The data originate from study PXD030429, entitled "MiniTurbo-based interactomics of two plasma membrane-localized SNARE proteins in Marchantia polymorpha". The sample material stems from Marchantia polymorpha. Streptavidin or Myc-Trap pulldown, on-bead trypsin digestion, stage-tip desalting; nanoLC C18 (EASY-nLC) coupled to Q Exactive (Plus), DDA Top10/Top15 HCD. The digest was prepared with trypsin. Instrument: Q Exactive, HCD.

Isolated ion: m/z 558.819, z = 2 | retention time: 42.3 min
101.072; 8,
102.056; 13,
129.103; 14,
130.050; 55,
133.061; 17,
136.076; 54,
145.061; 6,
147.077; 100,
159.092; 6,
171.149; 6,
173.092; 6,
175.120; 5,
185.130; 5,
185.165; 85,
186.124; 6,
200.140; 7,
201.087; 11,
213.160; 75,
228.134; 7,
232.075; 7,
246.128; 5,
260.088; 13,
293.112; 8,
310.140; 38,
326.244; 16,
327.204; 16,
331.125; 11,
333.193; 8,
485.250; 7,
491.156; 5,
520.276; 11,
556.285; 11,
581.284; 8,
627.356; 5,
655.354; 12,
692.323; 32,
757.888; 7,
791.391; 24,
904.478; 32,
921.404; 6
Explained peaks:
m/z 520.276: y_6
m/z 692.323: y_8
m/z 791.391: y_9
m/z 904.478: y_10
m/z 213.160: b_2
m/z 326.244: b_3
m/z 102.056: y_1-H2O
m/z 185.165: a_2
m/z 331.125: int. DGGT
Peptide call: LVIVGDGGTGKT
P(correct): 80%